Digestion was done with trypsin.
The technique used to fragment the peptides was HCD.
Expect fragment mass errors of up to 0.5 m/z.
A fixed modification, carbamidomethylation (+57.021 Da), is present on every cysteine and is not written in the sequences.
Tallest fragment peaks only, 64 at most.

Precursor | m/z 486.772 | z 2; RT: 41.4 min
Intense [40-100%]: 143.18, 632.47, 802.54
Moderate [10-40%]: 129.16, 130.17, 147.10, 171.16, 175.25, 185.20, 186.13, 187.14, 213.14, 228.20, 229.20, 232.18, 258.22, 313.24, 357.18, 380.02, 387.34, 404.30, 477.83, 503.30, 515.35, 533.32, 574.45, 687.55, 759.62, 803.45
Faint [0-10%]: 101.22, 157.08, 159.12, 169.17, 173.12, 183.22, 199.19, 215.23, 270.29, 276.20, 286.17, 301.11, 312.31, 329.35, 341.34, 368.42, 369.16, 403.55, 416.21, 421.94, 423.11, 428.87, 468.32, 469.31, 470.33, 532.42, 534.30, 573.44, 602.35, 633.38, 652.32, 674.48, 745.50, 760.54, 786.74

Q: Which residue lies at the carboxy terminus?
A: Lysine (K)

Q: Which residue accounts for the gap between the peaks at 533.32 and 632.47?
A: The observed gap, 99.15, agrees with the residue mass of valine (V), 99.07.

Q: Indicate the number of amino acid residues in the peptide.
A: Length: 9 residues.

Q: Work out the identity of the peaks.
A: y1-H2O at 129.16, a2 at 143.18, y1 at 147.10, b2 at 171.16, b3 at 228.20, y2-H2O or y4-H2O²⁺ at 258.22, y2 at 276.20, a4 at 313.24, b4 at 341.34, y3 at 404.30, p-H2O²⁺ at 477.83, y4 at 533.32, y4 M+1 at 534.30, y5 at 632.47, y5 M+1 at 633.38, y6 at 745.50, y7 at 802.54, y7 M+1 at 803.45

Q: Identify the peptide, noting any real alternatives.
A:
1) GLGLVEQEK [99%]

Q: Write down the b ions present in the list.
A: b2, b3 and b4.

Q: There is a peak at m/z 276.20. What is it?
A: Assignment for m/z 276.20: y2, i.e. the last 2 residues (EK), charge 1+.

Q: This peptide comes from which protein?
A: Uncharacterized protein (DR_1116, Q9RVB3), residues 259 to 267.